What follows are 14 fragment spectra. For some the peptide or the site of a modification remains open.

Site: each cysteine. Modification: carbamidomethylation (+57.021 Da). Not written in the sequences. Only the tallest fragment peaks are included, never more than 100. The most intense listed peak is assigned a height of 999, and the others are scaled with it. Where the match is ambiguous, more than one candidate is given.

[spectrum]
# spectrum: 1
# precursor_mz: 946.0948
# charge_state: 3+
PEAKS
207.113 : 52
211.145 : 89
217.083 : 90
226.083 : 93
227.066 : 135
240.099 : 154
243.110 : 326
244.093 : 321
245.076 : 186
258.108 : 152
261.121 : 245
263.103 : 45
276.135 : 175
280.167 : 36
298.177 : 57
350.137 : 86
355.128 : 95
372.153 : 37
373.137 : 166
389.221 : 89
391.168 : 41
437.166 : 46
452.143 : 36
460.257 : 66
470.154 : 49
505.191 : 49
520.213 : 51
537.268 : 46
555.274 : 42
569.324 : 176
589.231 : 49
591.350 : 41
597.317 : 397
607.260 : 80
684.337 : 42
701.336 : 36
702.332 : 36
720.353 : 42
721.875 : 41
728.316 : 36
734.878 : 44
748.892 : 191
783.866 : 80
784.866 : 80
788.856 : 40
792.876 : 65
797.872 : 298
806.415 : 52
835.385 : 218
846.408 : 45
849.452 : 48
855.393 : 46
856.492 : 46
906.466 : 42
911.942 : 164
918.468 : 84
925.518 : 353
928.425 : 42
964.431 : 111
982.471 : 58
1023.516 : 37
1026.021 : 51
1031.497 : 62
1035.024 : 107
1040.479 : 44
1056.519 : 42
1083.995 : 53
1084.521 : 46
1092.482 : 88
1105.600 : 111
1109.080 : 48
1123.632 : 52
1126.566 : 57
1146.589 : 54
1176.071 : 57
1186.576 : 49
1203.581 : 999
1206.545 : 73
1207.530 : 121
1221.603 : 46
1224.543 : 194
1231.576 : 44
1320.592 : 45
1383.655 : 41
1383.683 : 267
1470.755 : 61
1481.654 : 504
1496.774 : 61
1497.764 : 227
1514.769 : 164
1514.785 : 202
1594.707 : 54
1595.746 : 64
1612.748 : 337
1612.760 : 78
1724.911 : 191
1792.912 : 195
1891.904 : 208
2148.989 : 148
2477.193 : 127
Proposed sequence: FQLAHPR(+6)S(ph)PT(ph)PTLPLSTSSFDEQN - 0.90; or FQLAHPR(+6)S(ph)PTPT(ph)LPLSTSSFDEQN - 0.05
The peaks do not settle the modification site.
Annotated peaks, assuming the first: 261.121 y2, 505.191 y4, 1224.543 y11, 276.135 b2, 389.221 b3, 460.257 b4, 597.317 b5, 856.492 b7, 1612.748 b13, 911.942 b15 2+, 243.110 y2-H2O, 244.093 y2-NH3, 372.153 y3-H2O, 373.137 y3-NH3, 1320.592 y12-NH3, 925.518 b8-H3PO4, 1203.581 b10-H3PO4, 1481.654 b12-H2O, 1514.769 b13-H3PO4, 797.872 b13-H2O 2+, 806.415 b14-H3PO4 2+, 1724.911 b15-H3PO4, 1891.904 b16-H2O, 906.466 b16-H3PO4 2+, 569.324 a5, 211.145 int(LP), 217.083 int(DE-CO), 227.066 int(DE-H2O), 240.099 int(EQ-H2O), 245.076 int(DE), 258.108 int(EQ), 263.103 int(FD), 280.167 int(PLS-H2O), 298.177 int(PLS), 350.137 int(SFD), 437.166 int(SSFD)

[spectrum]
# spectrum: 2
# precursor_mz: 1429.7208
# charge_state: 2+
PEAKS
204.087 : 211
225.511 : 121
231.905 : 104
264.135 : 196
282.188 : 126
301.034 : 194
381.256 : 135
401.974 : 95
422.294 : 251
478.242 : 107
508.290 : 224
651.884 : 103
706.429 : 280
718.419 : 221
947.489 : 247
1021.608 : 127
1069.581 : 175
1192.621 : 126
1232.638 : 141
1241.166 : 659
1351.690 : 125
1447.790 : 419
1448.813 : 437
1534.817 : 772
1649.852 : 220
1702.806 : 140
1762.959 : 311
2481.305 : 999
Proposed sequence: LPS(ph)PPGPQELLDSPPALYAEPLDSLR(+6) - 0.90
Annotated peaks: 381.256 y3, 706.429 y6, 1069.581 y9, 1447.790 y13, 1534.817 y14, 1649.852 y15, 1762.959 y16, 1192.621 y22 2+, 2481.305 y23, 1241.166 y23 2+, 1232.638 y23-NH3 2+

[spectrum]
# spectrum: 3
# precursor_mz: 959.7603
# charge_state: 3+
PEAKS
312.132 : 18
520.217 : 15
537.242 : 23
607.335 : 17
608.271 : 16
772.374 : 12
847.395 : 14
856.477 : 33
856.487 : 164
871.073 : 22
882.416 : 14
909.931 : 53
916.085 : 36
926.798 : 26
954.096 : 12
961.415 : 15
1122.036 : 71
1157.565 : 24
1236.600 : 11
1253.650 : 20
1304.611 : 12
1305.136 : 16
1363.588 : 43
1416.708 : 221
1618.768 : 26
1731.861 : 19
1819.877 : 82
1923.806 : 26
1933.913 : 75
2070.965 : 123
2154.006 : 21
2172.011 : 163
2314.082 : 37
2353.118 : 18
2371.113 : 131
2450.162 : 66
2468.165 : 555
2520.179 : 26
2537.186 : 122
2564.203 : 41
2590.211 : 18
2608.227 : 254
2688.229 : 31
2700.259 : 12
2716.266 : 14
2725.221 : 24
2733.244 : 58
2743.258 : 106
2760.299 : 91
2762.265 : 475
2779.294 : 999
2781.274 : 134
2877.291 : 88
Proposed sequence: GNAS(ph)PGAATHDSLSDYGPQDSR(+6)PTPMR(+6) - 0.99
Annotated peaks: 607.335 y5, 856.487 y7, 1253.650 y11, 1416.708 y12, 1618.768 y14, 1731.861 y15, 909.931 y16 2+, 1933.913 y17, 2070.965 y18, 2172.011 y19, 1122.036 y20 2+, 2314.082 y21, 1157.565 y21 2+, 2371.113 y22, 2468.165 y23, 1236.600 y11-NH3, 2154.006 y19-H2O, 2353.118 y22-H2O, 2450.162 y23-H2O, 2537.186 y24-H3PO4, 2608.227 y25-H3PO4, 2688.229 y25-H2O, 1304.611 y25-H3PO4 2+, 312.132 b4-H3PO4, 537.242 b7-H3PO4, 608.271 b8-H3PO4, 961.415 b11-H3PO4, 1363.588 b15-H3PO4, 1923.806 b20-H3PO4, 954.096 p-NH3 3+

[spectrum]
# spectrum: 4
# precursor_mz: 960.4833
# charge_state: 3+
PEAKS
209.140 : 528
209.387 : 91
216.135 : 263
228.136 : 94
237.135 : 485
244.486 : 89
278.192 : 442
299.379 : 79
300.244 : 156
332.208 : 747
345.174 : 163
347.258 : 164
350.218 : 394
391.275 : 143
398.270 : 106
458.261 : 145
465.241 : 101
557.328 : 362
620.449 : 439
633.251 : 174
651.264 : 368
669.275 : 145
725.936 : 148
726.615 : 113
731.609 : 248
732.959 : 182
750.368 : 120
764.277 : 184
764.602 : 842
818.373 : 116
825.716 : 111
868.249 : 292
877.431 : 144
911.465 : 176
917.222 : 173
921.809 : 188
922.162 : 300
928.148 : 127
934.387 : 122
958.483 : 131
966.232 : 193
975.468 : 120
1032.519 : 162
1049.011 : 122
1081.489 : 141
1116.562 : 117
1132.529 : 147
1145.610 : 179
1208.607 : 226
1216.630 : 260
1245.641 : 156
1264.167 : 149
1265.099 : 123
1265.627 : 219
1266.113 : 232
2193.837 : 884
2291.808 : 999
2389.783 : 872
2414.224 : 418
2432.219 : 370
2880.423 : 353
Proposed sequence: HVLPNSNNVGITDCLLEESS(ph)PK(+4)LPR(+6) - 0.65; or HVLPNSNNVGITDCLLEES(ph)SPK(+4)LPR(+6) - 0.25
The peaks do not settle the modification site.
Annotated peaks, assuming the first: 278.192 y2, 391.275 y3, 620.449 y5, 1245.641 y10, 1116.562 y19 2+, 1265.627 y22 2+, 237.135 b2, 350.218 b3, 1032.519 b10, 1145.610 b11, 2432.219 y22-H3PO4, 1216.630 y22-H3PO4 2+, 332.208 b3-H2O, 958.483 b9-NH3, 209.140 a2

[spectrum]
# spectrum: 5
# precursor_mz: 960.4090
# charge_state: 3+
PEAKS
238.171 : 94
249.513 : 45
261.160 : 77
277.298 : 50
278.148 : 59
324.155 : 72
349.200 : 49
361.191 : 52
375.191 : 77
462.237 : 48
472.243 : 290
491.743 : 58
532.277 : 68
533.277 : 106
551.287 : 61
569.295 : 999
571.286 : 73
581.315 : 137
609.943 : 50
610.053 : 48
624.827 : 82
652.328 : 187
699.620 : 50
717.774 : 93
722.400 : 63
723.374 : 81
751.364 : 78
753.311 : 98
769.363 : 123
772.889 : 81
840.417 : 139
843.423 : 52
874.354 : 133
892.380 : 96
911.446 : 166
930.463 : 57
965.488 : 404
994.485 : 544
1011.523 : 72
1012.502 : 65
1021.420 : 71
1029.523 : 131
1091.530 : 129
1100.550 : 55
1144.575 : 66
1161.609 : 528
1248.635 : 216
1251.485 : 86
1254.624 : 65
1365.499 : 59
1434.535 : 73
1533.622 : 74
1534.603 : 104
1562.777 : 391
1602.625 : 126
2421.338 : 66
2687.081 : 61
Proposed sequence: DSGQWHYFDDNS(ph)VSPVNENQIESK(+4) - 0.90
Annotated peaks: 238.171 y2, 722.400 y6, 965.488 y8, 1161.609 y10, 581.315 y10 2+, 1248.635 y11, 624.827 y11 2+, 874.354 b7, 1021.420 b8, 1251.485 b10, 1365.499 b11, 349.200 y3-H2O, 1144.575 y10-NH3, 1434.535 b12-H3PO4, 717.774 b12-H3PO4 2+, 1533.622 b13-H3PO4

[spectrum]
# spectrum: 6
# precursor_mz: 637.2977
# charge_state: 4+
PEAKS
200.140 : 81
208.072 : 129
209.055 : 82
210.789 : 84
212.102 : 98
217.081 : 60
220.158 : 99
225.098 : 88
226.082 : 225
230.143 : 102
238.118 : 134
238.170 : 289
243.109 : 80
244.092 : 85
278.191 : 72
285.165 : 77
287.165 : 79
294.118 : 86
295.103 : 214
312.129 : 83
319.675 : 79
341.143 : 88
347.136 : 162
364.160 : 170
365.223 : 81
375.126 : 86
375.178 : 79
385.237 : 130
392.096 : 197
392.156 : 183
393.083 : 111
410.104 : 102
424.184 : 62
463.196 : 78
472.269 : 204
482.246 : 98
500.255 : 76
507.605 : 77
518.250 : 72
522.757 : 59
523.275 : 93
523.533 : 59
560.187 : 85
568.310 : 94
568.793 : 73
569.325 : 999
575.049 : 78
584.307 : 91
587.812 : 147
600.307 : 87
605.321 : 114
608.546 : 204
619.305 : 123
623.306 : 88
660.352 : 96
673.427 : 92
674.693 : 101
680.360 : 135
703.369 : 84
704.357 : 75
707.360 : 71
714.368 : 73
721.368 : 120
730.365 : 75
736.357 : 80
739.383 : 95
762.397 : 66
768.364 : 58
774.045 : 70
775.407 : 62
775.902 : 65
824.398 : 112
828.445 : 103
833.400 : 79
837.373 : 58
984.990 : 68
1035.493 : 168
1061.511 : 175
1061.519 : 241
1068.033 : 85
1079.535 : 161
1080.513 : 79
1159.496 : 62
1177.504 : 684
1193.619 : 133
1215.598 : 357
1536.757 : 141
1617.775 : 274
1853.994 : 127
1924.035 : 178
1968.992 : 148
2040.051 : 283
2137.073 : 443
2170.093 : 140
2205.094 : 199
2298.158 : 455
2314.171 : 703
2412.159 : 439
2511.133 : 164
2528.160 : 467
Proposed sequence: QNS(ph)PAGNK(+4)ENIK(+4)PNETS(ph)PSFSK(+4) - 0.90; or QNS(ph)PAGNK(+4)ENIK(+4)PNET(ph)SPSFSK(+4) - 0.05
The peaks do not settle the modification site.
Annotated peaks, assuming the first: 238.170 y2, 385.237 y3, 472.269 y4, 569.325 y5, 285.165 y5 2+, 837.373 y7, 1177.504 y10, 1536.757 y13, 833.400 y14 2+, 1968.992 y17, 984.990 y17 2+, 2040.051 y18, 2137.073 y19, 243.109 b2, 410.104 b3, 220.158 y2-H2O, 319.675 y6-H3PO4 2+, 739.383 y7-H3PO4, 1079.535 y10-H3PO4, 1159.496 y10-H2O, 824.398 y14-H2O 2+, 225.098 b2-H2O, 226.082 b2-NH3, 312.129 b3-H3PO4, 392.096 b3-H2O, 393.083 b3-NH3, 560.187 b5-H2O, 341.143 int(PNE)

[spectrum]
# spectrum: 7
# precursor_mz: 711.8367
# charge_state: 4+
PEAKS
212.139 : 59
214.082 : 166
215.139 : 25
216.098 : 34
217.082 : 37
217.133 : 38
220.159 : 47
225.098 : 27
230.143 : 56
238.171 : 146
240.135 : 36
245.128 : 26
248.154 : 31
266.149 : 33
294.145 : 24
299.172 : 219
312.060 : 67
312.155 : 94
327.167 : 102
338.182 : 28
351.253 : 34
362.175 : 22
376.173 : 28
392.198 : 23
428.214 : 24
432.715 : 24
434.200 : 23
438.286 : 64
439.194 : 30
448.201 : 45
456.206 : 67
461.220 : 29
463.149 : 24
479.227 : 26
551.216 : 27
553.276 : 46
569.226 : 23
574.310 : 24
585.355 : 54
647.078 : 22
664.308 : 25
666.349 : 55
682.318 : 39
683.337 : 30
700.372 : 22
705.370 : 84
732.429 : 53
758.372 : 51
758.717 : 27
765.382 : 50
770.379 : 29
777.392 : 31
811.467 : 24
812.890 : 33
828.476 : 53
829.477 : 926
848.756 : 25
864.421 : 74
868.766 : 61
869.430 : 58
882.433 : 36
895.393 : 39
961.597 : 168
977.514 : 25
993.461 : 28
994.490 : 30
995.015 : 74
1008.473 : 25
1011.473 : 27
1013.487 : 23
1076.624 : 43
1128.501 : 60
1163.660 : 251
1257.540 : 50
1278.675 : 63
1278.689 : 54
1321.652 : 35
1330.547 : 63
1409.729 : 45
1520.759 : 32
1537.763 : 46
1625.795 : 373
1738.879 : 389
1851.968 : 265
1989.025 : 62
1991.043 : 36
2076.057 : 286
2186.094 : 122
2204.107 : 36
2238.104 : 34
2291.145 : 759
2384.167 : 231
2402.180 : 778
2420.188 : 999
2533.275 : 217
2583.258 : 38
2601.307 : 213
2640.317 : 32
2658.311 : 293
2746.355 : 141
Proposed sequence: SGS(ph)LESQSHLLSEMDSDK(+4)PFFSLSK(+4) - 0.55; or S(ph)GSLESQSHLLSEMDSDK(+4)PFFSLSK(+4) - 0.40
The peaks do not settle the modification site.
Annotated peaks, assuming the first: 238.171 y2, 351.253 y3, 438.286 y4, 585.355 y5, 732.429 y6, 829.477 y7, 961.597 y8, 1076.624 y9, 1163.660 y10, 1278.675 y11, 1409.729 y12, 705.370 y12 2+, 1625.795 y14, 1738.879 y15, 1851.968 y16, 1989.025 y17, 995.015 y17 2+, 2076.057 y18, 2204.107 y19, 2291.145 y20, 2420.188 y21, 2533.275 y22, 312.060 b3, 220.159 y2-H2O, 811.467 y7-H2O, 1520.759 y13-H2O, 2186.094 y19-H2O, 2402.180 y21-H2O, 214.082 b3-H3PO4, 327.167 b4-H3PO4, 456.206 b5-H3PO4, 895.393 b9-H3PO4, 448.201 b9-H3PO4 2+, 1008.473 b10-H3PO4, 216.098 int(SQ), 217.082 int(ES), 217.133 int(PF-CO), 225.098 int(SH), 245.128 int(PF), 248.154 int(DK(+4)), 338.182 int(SHL), 392.198 int(PFF), 463.149 int(SEMD), 479.227 int(PFFS)

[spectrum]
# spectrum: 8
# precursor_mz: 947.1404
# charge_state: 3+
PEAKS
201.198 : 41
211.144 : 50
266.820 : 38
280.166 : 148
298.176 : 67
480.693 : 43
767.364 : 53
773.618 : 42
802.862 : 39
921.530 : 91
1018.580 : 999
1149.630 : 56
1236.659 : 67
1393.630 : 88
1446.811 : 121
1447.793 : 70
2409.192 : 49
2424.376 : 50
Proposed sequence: YSPPS(ph)PGVQPFGVPLSMPPVMAAALSR(+6) - 0.30; or YS(ph)PPSPGVQPFGVPLSMPPVMAAALSR(+6) - 0.25
The peaks do not settle the modification site.
Annotated peaks, assuming the first: 921.530 y9, 1018.580 y10, 1149.630 y11, 1236.659 y12, 1446.811 y14, 1393.630 b13, 767.364 b8-H3PO4, 211.144 int(PL), 280.166 int(PLS-H2O), 298.176 int(PLS)

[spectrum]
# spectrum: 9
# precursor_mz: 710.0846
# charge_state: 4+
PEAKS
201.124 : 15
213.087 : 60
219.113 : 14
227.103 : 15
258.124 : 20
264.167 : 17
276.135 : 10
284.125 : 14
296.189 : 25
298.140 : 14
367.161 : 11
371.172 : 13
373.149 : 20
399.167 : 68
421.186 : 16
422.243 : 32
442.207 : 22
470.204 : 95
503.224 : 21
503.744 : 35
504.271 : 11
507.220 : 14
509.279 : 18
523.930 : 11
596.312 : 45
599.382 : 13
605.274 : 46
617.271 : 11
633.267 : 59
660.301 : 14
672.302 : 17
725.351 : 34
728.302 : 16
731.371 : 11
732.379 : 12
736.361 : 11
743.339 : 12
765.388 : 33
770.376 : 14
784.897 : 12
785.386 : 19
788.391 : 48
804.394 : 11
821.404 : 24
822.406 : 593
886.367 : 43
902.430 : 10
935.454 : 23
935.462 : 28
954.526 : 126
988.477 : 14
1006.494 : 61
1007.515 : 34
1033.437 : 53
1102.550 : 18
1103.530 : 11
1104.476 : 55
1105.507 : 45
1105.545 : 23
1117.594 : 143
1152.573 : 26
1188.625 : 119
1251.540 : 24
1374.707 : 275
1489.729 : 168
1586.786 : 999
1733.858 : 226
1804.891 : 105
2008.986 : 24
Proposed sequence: MK(+4)T(ph)PADTGFAFPDWAYK(+4)PESSPGSR(+6) - 0.98
Annotated peaks: 422.243 y4, 509.279 y5, 596.312 y6, 725.351 y7, 822.406 y8, 954.526 y9, 1117.594 y10, 1188.625 y11, 1374.707 y12, 1489.729 y13, 1586.786 y14, 1733.858 y15, 1804.891 y16, 2008.986 y18, 264.167 b2, 728.302 b6, 886.367 b8, 1033.437 b9, 1104.476 b10, 1251.540 b11, 804.394 y8-H2O, 736.361 y13-H2O 2+, 784.897 y14-H2O 2+, 785.386 y14-NH3 2+, 731.371 b7-H3PO4, 788.391 b8-H3PO4, 935.462 b9-H3PO4, 1006.494 b10-H3PO4, 617.271 b11-H2O 2+, 213.087 int(PD), 219.113 int(FA), 227.103 int(PE), 258.124 int(WA), 276.135 int(GFA), 284.125 int(PAD), 296.189 int(YK(+4)), 373.149 int(DWA), 399.167 int(PDW), 421.186 int(WAY), 470.204 int(PDWA), 633.267 int(PDWAY), 765.388 int(PDWAYK(+4))

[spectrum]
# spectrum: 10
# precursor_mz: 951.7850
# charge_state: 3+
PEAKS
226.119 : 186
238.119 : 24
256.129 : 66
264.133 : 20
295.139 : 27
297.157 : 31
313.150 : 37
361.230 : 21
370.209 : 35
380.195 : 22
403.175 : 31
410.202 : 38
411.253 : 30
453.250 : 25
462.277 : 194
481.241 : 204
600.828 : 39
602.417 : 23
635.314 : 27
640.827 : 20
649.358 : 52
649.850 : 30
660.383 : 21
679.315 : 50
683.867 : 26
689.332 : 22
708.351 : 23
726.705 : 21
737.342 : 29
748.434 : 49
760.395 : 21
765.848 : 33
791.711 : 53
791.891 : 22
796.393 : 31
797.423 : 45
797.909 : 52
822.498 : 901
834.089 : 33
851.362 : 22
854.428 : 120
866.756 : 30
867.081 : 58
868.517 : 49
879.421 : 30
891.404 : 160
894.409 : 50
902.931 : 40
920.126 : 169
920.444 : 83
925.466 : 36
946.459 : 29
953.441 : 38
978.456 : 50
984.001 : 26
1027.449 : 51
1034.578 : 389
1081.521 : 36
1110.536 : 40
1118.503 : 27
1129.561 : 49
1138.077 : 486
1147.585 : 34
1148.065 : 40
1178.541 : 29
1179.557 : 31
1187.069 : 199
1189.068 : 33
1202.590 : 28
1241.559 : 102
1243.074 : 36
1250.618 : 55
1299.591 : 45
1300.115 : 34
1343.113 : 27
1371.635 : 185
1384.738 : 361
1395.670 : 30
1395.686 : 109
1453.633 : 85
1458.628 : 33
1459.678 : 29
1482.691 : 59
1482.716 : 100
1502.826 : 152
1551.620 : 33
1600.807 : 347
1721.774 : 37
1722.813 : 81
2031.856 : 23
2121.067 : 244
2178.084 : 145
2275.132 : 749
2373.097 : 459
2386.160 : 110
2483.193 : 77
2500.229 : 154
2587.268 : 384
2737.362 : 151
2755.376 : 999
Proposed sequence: APSPQPGPGPICPDSPPS(ph)PDPTR(+6)PPSR(+6) - 0.90
Annotated peaks: 462.277 y4, 822.498 y7, 1034.578 y9, 1395.686 y12, 1482.716 y13, 2373.097 y22, 1187.069 y22 2+, 256.129 b3, 481.241 b5, 635.314 b7, 1371.635 b14, 2031.856 b20, 600.828 y11-H3PO4 2+, 649.358 y12-H3PO4 2+, 689.332 y12-H2O 2+, 1384.738 y13-H3PO4, 984.001 y18-H3PO4 2+, 2121.067 y20-H3PO4, 2178.084 y21-H3PO4, 2275.132 y22-H3PO4, 1138.077 y22-H3PO4 2+, 1178.541 y22-NH3 2+, 2500.229 y24-H3PO4, 1250.618 y24-H3PO4 2+, 2587.268 y25-H3PO4, 238.119 b3-H2O, 226.119 int(PQ), 295.139 int(SPQ-H2O), 313.150 int(SPQ), 361.230 int(PTR(+6)), 380.195 int(PQPG), 410.202 int(PSPQ)

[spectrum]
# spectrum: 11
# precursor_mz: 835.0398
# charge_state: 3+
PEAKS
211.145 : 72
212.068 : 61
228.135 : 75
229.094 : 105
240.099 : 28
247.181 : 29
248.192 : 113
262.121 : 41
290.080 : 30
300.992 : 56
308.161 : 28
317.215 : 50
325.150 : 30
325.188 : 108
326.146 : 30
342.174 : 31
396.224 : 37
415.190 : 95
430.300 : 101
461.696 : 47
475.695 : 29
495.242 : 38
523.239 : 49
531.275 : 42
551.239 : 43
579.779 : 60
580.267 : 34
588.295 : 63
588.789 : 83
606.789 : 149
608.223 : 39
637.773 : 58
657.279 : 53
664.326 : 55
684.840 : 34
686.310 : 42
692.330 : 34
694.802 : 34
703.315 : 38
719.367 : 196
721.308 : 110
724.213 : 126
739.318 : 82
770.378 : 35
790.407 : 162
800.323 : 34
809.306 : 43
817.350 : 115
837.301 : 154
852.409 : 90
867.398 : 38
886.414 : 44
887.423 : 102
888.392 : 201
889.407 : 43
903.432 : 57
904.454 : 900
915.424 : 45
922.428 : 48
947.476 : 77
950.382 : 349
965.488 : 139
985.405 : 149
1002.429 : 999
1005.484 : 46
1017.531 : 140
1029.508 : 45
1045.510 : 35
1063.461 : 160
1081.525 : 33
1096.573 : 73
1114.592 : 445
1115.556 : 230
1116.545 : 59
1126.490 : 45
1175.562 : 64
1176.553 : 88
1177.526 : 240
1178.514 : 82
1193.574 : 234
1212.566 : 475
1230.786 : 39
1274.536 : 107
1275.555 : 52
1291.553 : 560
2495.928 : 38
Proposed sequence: TS(ph)SACHILINNPINACELS(ph)PK(+4) - 0.35; or T(ph)SSACHILINNPINACELS(ph)PK(+4) - 0.35; or TSS(ph)ACHILINNPINACELS(ph)PK(+4) - 0.30
The peaks do not settle the modification site.
Annotated peaks, assuming the first: 248.192 y2, 415.190 y3, 817.350 y6, 888.392 y7, 1002.429 y8, 1212.566 y10, 606.789 y10 2+, 724.213 b6, 837.301 b7, 950.382 b8, 475.695 b8 2+, 1063.461 b9, 1291.553 b11, 694.802 b12 2+, 317.215 y3-H3PO4, 430.300 y4-H3PO4, 719.367 y6-H3PO4, 800.323 y6-NH3, 790.407 y7-H3PO4, 904.454 y8-H3PO4, 985.405 y8-NH3, 1017.531 y9-H3PO4, 1114.592 y10-H3PO4, 739.318 b7-H3PO4, 852.409 b8-H3PO4, 965.488 b9-H3PO4, 523.239 b9-H2O 2+, 1193.574 b11-H3PO4, 1274.536 b11-NH3, 637.773 b11-NH3 2+, 809.306 a7, 211.145 int(PI), 228.135 int(IN), 229.094 int(NN), 290.080 int(CE), 325.188 int(NPI), 326.146 int(NNP), 396.224 int(PINA)

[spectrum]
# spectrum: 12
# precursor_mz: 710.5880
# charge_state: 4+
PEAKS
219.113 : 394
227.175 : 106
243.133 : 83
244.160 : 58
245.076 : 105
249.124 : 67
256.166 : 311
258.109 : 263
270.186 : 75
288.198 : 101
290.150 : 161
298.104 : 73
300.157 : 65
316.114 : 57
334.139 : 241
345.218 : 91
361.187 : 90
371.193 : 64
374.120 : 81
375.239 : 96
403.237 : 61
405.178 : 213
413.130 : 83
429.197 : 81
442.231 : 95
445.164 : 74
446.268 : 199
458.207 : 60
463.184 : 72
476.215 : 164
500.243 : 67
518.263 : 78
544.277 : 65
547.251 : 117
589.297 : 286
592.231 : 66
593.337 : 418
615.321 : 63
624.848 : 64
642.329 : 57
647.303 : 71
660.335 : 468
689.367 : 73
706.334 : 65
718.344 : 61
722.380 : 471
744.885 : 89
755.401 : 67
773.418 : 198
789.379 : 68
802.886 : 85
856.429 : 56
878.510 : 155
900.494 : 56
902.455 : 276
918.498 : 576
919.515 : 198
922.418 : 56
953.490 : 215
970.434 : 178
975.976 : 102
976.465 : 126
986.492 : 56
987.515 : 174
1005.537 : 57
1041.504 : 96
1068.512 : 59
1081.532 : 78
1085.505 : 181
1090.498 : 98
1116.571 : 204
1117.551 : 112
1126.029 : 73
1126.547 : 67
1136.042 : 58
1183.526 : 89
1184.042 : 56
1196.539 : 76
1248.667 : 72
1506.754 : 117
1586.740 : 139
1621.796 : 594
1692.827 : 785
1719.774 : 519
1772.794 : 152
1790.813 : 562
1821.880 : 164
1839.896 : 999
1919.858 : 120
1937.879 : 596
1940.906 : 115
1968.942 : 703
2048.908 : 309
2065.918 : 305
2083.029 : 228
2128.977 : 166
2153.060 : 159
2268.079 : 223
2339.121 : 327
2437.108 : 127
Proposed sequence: LAAFADALEFADEEK(+4)ES(ph)PVEFTGHK(+4) - 0.99
Annotated peaks: 288.198 y2, 345.218 y3, 446.268 y4, 593.337 y5, 722.380 y6, 918.498 y8, 1085.505 y9, 802.886 y13 2+, 1719.774 y14, 1790.813 y15, 1937.879 y16, 1090.498 y18 2+, 1126.029 y19 2+, 1183.526 y20 2+, 2437.108 y21, 256.166 b3, 403.237 b4, 589.297 b6, 660.335 b7, 773.418 b8, 902.455 b9, 270.186 y2-H2O, 900.494 y8-H2O, 987.515 y9-H3PO4, 1116.571 y10-H3PO4, 1196.539 y10-H2O, 1248.667 y11-H3PO4, 624.848 y11-H3PO4 2+, 689.367 y12-H3PO4 2+, 1506.754 y13-H3PO4, 1586.740 y13-H2O, 1621.796 y14-H3PO4, 1692.827 y15-H3PO4, 1772.794 y15-H2O, 1839.896 y16-H3PO4, 1919.858 y16-H2O, 1968.942 y17-H3PO4, 2048.908 y17-H2O, 1041.504 y18-H3PO4 2+, 2153.060 y19-H3PO4, 2268.079 y20-H3PO4, 2339.121 y21-H3PO4, 642.329 b7-H2O, 755.401 b8-H2O, 375.239 a4, 706.334 p-NH3 4+, 219.113 int(AF), 243.133 int(LE), 245.076 int(DE), 249.124 int(FT), 258.109 int(ADA), 290.150 int(AAF), 298.104 int(ADE-H2O), 300.157 int(DAL), 316.114 int(ADE), 334.139 int(FAD), 361.187 int(AAFA), 371.193 int(ADAL), 374.120 int(DEE), 405.178 int(AFAD), 429.197 int(DALE), 463.184 int(EFAD)

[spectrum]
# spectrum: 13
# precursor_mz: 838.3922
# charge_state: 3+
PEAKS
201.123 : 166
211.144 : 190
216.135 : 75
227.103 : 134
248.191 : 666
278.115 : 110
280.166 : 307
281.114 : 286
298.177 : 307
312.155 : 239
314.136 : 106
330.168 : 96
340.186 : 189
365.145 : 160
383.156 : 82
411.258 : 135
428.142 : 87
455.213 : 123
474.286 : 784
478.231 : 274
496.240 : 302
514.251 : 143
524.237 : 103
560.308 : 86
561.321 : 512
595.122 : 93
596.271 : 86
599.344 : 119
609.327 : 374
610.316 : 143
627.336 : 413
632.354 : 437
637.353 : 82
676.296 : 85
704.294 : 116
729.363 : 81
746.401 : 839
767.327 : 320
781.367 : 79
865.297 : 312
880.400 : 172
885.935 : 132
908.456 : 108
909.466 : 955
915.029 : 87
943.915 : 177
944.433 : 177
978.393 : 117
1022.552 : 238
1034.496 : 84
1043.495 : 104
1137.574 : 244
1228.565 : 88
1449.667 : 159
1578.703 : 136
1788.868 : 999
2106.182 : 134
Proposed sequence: LSEPSLPIEDS(ph)QDLYNASPEPK(+4) - 0.99
Annotated peaks: 248.191 y2, 474.286 y4, 561.321 y5, 632.354 y6, 746.401 y7, 909.466 y8, 1022.552 y9, 1137.574 y10, 943.915 y16 2+, 201.123 b2, 330.168 b3, 514.251 b5, 627.336 b6, 729.363 y7-NH3, 1449.667 y13-H3PO4, 1578.703 y14-H3PO4, 1788.868 y16-H3PO4, 312.155 b3-H2O, 496.240 b5-H2O, 609.327 b6-H2O, 599.344 a6, 211.144 int(LP), 227.103 int(EP), 278.115 int(YN), 280.166 int(PSL-H2O), 298.177 int(PSL), 314.136 int(SEP), 340.186 int(PIE), 411.258 int(SLPI), 455.213 int(PIED), 637.353 int(PSLPIE)

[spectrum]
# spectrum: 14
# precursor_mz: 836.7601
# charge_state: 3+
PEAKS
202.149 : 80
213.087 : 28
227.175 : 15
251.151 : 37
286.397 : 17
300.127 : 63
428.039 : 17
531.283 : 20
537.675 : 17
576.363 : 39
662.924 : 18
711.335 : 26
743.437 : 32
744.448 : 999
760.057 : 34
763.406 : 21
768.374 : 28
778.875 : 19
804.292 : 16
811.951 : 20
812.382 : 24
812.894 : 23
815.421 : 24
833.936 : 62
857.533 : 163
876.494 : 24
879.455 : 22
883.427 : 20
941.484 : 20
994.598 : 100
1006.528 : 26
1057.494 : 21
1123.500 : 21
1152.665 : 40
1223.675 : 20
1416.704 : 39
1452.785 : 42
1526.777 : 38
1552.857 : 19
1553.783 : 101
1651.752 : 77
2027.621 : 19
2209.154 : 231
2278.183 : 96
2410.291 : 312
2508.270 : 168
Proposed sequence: K(+4)S(ph)PTMEQAVQTASAHLPAPAAVGR(+6) - 0.90
Annotated peaks: 576.363 y6, 744.448 y8, 857.533 y9, 994.598 y10, 1152.665 y12, 1223.675 y13, 1452.785 y15, 811.951 y17 2+, 2209.154 y22, 300.127 b2, 1651.752 b15, 2278.183 y23-H3PO4, 202.149 b2-H3PO4, 531.283 b5-H3PO4, 1416.704 b14-H3PO4, 1553.783 b15-H3PO4, 833.936 b16-H3PO4 2+, 2508.270 p, 251.151 int(HL)

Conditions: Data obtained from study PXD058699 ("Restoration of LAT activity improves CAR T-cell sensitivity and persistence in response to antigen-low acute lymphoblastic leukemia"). Sample species: Homo sapiens. Protein digestion was performed with trypsin. Measured on Q Exactive HF-X. Where isotope peaks gave a fragment's charge, it was converted to its singly charged m/z.